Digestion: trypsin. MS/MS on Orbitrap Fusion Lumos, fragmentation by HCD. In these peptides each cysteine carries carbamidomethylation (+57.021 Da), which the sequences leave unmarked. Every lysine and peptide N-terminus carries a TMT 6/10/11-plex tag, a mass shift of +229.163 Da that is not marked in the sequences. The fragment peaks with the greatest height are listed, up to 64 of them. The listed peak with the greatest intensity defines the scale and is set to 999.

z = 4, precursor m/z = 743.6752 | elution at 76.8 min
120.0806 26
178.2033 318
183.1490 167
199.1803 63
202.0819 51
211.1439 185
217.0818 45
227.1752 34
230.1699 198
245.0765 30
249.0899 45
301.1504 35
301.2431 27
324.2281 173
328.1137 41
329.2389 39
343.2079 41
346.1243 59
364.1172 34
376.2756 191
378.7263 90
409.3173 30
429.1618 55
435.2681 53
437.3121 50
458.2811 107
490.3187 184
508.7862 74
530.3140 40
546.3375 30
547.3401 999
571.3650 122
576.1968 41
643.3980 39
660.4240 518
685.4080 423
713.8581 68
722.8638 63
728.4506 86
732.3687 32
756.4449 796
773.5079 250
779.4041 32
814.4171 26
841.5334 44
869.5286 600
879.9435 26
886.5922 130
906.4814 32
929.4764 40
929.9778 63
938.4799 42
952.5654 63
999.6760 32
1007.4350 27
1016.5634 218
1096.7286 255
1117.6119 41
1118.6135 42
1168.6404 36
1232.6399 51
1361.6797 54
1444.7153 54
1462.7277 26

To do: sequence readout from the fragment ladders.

Precursor (4+) at m/z 743.6752: neutral mass 2970.672 Da.

y ions, from the C-terminus, starting at water plus a proton (19.018):
y1 376.2756: +357.2578 = K(+229.16)
y2 490.3187: +114.0431 = N
y3 547.3401: +57.0214 = G
y4 660.4240: +113.0839 = L/I
y5 773.5079: +113.0839 = L/I
y6 886.5922: +113.0843 = L/I
y7 999.6760: +113.0838 = L/I
y8 1096.7286: +97.0526 = P
From the end of the y ladder to the whole peptide (MH+): 1874.95 = a stretch of undetermined residues

b series read N-terminus first; origin at a proton (1.007):
b1 329.2389: +328.2316 = V with the terminal +229.16
b2 458.2811: +129.0422 = E
b3 571.3650: +113.0839 = L/I
b4 685.4080: +114.0430 = N
b5 756.4449: +71.0369 = A
b6 869.5286: +113.0837 = L/I
b7 1016.5634: +147.0348 = M(+15.99)
b8 1117.6119: +101.0485 = T
b9 1232.6399: +115.0280 = D
b10 1361.6797: +129.0398 = E
b11 1462.7277: +101.0480 = T

The complement of y 1096.7286 lies 413.23 from b 1462.7277: a stretch of undetermined residues

These steps get as far as VELNALM[Oxidation]TDET(413.23 Da)PLLLLGNK, leaving the gaps open. Each L may be isoleucine.

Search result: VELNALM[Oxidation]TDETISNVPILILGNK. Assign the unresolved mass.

- ISNV: calculated 413.227, observed 413.23
Whole peptide: calculated 2970.672 Da, measured 2970.672.

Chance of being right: 99%
Annotation: {"376.2756": "y1", "490.3187": "y2", "547.3401": "y3", "660.4240": "y4", "773.5079": "y5", "886.5922": "y6", "999.6760": "y7", "1096.7286": "y8", "329.2389": "b1", "458.2811": "b2", "571.3650": "b3", "685.4080": "b4", "756.4449": "b5", "869.5286": "b6", "1016.5634": "b7", "1117.6119": "b8", "1232.6399": "b9", "1361.6797": "b10", "1462.7277": "b11", "530.3140": "y3-NH3", "643.3980": "y4-NH3", "952.5654": "b7-CH4SO", "1168.6404": "b9-CH4SO", "1444.7153": "b11-H2O", "301.2431": "a1", "728.4506": "a5", "841.5334": "a6", "183.1490": "PI-CO internal", "199.1803": "IL-CO internal", "202.0819": "SN internal", "211.1439": "PI internal", "217.0818": "TD internal", "227.1752": "IL internal", "245.0765": "DE internal", "249.0899": "M[Oxidation]T internal", "301.1504": "SNV internal", "324.2281": "PIL internal", "328.1137": "TDE-H2O internal", "346.1243": "TDE internal", "364.1172": "M[Oxidation]TD internal", "437.3121": "PILI internal", "230.1699": "whole tag", "1118.6135": "b8 M+1"}